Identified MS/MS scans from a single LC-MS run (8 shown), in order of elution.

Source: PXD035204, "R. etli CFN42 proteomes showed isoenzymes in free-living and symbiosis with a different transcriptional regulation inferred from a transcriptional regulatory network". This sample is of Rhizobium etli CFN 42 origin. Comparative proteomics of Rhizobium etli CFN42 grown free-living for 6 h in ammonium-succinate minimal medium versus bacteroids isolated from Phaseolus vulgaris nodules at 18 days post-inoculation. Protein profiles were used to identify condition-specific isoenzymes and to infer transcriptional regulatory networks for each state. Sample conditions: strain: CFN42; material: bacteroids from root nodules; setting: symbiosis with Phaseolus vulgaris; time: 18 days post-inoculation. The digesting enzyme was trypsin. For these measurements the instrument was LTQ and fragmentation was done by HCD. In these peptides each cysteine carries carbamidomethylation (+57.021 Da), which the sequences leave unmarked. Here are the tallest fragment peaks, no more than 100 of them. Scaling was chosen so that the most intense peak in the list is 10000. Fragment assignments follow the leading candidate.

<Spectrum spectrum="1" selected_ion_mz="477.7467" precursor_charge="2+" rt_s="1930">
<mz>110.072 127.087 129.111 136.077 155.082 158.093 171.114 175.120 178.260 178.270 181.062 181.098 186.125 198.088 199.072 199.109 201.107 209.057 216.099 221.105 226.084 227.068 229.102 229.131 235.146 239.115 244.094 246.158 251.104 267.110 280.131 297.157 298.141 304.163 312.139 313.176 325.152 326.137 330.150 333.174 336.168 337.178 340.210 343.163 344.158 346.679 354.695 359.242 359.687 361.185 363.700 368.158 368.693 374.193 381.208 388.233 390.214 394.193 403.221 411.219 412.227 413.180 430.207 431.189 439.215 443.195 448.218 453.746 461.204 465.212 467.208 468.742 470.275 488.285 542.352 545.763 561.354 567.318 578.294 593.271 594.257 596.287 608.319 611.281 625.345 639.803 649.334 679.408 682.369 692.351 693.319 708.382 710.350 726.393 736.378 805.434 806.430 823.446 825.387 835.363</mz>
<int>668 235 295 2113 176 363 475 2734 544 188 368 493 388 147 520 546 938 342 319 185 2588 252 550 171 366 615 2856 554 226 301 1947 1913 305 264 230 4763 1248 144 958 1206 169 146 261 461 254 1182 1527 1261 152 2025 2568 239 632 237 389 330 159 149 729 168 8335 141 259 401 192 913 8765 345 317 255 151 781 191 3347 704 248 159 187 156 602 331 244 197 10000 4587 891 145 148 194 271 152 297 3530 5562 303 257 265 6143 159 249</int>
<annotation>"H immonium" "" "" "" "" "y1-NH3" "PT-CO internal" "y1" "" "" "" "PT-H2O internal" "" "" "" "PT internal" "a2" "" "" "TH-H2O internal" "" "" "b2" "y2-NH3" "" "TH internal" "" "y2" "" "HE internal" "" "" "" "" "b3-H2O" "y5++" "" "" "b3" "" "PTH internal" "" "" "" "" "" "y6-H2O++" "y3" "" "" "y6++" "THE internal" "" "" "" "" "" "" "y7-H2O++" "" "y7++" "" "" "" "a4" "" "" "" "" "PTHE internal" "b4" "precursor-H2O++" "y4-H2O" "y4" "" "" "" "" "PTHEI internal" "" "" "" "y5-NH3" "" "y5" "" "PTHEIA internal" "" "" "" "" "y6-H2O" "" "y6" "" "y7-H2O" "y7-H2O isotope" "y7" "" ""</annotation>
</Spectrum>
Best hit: MPTHEIAR 99%
Modifications: none
Matched intensity: 49%
Organism: Rhizobium etli
Another precursor seems to contribute: ENVYSGER (2+), giving 244.094 = b2, 304.163 = y2, 343.163 = b3, 361.185 = y3, 448.218 = y4, 611.281 = y5, 710.350 = y6

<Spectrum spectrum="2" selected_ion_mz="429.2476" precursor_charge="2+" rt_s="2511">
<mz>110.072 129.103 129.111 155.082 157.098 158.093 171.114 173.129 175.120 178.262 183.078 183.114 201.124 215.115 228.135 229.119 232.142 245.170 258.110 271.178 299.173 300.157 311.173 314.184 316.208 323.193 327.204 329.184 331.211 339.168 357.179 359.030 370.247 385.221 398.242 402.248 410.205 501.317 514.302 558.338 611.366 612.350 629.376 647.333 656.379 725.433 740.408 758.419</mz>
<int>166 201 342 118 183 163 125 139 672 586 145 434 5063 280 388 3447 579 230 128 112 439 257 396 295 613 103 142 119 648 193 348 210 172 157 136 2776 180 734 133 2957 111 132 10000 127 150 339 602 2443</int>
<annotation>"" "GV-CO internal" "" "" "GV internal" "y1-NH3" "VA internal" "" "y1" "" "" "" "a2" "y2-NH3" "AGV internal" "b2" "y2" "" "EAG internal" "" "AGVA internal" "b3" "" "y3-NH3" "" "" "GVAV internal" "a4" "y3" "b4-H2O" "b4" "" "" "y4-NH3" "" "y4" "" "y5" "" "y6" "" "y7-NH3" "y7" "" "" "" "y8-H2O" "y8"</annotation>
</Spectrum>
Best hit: VEAGVAVGR 99%
Modifications: none
Matched intensity: 87%
Organism: Rhizobium etli

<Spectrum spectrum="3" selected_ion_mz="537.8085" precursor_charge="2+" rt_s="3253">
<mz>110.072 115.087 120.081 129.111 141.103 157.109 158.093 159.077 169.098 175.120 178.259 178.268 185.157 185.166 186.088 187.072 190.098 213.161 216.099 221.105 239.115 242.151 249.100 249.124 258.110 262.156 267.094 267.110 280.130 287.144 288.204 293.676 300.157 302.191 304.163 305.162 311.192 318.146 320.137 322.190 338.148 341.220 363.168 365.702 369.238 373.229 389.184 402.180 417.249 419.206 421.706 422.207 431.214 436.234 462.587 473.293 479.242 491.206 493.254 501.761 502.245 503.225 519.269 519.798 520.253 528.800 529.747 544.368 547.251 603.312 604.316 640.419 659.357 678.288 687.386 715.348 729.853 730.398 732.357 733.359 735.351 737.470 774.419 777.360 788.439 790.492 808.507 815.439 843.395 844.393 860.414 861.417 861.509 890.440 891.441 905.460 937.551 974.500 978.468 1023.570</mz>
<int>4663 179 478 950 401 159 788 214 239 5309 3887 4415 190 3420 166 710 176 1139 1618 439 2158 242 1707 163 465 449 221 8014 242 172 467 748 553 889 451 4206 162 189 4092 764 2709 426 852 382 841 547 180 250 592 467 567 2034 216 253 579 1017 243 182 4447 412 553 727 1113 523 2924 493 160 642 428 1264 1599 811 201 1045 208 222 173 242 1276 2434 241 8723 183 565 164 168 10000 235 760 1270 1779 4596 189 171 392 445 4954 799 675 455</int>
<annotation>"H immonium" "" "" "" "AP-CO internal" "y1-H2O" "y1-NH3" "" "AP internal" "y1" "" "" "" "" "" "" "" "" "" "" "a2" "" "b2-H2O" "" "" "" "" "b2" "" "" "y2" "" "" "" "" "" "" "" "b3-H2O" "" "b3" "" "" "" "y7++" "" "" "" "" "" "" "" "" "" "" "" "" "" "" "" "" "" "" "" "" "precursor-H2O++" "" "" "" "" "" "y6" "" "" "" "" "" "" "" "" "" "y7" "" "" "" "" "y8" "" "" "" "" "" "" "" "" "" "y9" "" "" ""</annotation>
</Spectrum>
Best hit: HEAPPVGVLR 99%
Modifications: none
Matched intensity: 45%
Organism: Rhizobium etli
Another precursor seems to contribute: VLQEGELER (2+), giving 213.161 = b2, 304.163 = y2, 341.220 = b3, 417.249 = y3, 603.312 = y5, 732.357 = y6, 860.414 = y7

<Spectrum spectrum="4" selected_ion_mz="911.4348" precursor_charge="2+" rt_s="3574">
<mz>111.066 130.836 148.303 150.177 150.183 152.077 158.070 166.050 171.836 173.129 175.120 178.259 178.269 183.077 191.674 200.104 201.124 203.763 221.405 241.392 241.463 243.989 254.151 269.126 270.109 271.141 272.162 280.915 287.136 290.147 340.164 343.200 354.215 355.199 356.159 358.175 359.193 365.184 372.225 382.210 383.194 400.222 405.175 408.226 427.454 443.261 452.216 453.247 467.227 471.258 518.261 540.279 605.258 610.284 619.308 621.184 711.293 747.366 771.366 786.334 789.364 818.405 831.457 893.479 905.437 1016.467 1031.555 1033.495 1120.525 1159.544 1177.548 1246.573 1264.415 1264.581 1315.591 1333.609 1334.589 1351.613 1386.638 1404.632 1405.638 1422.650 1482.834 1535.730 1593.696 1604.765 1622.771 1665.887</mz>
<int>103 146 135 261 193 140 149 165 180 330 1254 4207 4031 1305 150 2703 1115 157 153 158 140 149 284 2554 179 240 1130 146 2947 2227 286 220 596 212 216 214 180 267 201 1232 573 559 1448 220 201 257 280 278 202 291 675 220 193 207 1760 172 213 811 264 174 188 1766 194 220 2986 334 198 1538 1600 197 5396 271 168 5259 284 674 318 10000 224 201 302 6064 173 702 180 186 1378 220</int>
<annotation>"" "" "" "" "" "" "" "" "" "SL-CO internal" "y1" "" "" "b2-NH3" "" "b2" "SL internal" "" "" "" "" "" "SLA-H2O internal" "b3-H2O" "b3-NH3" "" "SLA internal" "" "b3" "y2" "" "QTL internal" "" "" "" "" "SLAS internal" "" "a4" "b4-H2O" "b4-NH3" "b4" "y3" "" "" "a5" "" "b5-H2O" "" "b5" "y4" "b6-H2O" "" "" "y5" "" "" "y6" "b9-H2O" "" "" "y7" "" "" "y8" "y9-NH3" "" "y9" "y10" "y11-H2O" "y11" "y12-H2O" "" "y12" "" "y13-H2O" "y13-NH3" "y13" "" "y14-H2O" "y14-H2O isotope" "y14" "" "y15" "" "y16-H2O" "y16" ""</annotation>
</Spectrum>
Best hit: AQSLASSGSQSAQTLDDR 99%
Modifications: none
Matched intensity: 79%
Organism: Rhizobium etli

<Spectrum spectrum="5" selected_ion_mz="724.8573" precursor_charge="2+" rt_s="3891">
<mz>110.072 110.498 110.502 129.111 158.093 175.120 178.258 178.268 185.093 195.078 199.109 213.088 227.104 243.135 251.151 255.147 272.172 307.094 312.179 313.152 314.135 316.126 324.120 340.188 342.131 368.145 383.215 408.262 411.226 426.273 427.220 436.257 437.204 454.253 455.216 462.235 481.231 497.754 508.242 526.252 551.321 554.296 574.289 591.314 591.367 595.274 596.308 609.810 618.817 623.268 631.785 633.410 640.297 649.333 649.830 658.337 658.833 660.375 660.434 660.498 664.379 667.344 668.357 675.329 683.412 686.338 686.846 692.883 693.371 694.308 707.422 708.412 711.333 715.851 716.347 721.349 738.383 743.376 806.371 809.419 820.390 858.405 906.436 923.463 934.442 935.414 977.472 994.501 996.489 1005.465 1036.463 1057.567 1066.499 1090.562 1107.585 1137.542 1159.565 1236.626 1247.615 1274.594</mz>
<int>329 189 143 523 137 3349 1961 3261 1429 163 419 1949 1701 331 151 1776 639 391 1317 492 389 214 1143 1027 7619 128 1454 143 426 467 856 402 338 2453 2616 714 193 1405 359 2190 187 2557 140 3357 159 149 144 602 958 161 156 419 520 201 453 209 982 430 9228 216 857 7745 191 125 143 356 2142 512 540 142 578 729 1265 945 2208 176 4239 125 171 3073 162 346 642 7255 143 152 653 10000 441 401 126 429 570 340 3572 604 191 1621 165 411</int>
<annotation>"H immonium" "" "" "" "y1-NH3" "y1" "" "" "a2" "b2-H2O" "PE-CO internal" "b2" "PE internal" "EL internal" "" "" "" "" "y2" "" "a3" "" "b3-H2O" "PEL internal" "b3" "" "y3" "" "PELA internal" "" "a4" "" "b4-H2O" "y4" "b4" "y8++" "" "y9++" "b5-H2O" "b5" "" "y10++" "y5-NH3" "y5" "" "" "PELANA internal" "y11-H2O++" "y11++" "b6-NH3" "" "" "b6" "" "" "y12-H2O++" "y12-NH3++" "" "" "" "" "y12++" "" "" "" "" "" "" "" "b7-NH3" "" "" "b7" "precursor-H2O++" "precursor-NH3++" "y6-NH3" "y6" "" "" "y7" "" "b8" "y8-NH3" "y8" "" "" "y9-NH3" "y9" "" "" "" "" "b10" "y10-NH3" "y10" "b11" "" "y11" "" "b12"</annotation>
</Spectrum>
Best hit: DPELANAFHAAHR 99%
Modifications: none
Matched intensity: 74%
Organism: Rhizobium etli

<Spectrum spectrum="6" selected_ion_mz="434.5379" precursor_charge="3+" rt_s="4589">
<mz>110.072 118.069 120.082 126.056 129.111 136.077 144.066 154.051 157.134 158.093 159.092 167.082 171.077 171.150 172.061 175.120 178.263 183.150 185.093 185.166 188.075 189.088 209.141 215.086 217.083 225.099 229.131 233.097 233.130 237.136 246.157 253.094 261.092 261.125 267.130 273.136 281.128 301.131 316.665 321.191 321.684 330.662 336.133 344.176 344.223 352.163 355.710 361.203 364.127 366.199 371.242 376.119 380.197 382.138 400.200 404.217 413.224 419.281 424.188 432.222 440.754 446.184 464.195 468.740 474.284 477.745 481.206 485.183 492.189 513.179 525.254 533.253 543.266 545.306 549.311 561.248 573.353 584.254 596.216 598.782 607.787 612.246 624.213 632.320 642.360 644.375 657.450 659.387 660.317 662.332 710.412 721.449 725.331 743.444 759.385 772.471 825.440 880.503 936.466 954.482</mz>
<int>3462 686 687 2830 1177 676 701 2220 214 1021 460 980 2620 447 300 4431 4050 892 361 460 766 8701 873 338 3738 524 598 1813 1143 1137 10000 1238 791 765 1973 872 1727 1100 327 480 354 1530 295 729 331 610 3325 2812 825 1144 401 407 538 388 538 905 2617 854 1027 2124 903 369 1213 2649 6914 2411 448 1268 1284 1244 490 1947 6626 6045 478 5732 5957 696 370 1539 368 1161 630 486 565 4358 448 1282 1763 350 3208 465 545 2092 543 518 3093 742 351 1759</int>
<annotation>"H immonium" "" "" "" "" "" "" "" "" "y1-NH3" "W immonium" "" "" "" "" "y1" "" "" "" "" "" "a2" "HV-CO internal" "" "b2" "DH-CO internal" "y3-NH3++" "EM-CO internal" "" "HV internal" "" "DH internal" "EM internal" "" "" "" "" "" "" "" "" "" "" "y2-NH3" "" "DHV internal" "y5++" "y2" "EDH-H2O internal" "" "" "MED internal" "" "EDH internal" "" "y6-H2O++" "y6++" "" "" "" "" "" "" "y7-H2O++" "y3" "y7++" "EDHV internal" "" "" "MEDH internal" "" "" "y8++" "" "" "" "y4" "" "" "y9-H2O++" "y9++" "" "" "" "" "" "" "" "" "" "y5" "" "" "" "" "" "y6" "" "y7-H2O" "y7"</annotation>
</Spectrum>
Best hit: SEMEDHVIWR 99%
Modifications: none
Matched intensity: 48%
Organism: Rhizobium etli

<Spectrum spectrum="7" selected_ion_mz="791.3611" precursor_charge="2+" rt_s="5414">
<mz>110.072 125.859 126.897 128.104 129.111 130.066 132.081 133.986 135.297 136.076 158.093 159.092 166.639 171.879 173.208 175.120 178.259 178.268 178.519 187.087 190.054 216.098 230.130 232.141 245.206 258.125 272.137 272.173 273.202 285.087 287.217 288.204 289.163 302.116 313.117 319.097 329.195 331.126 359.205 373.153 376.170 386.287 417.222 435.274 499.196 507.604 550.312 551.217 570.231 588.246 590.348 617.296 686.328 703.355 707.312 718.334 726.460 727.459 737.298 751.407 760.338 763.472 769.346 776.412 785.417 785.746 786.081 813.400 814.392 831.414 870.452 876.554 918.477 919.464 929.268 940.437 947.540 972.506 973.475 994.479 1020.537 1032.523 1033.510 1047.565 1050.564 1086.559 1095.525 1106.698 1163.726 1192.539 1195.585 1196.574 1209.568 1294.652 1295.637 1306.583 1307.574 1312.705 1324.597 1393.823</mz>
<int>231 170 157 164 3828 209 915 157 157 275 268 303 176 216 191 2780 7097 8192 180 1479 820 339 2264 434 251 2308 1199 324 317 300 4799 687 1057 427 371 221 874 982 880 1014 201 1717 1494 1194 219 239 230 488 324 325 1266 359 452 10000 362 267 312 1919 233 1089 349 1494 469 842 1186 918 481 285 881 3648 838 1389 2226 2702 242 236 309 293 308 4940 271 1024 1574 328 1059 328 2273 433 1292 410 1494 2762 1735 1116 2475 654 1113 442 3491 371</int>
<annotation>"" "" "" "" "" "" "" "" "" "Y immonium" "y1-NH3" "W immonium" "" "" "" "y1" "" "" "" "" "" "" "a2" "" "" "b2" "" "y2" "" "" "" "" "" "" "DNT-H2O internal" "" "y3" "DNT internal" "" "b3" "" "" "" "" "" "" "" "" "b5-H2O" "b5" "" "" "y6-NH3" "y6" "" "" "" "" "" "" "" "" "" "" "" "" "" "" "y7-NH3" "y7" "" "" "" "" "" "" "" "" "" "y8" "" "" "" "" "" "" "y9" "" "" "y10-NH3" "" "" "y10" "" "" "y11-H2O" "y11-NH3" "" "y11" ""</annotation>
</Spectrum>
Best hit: AWDNTYQPNYGPR 99%
Modifications: none
Matched intensity: 35%
Organism: Rhizobium etli

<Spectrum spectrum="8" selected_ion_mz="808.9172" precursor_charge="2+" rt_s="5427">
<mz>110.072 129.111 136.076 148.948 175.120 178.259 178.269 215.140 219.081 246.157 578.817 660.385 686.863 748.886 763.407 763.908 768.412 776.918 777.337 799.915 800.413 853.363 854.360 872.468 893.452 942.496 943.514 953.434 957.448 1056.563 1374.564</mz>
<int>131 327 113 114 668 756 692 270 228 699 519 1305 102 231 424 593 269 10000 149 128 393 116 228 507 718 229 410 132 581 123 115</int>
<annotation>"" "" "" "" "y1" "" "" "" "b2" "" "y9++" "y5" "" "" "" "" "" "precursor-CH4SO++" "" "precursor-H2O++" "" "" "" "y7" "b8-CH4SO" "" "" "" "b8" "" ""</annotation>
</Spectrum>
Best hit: AM(ox)IEQRPDWVLSR 90%
Modifications: oxidation on M2
Matched intensity: 69%
Organism: Rhizobium etli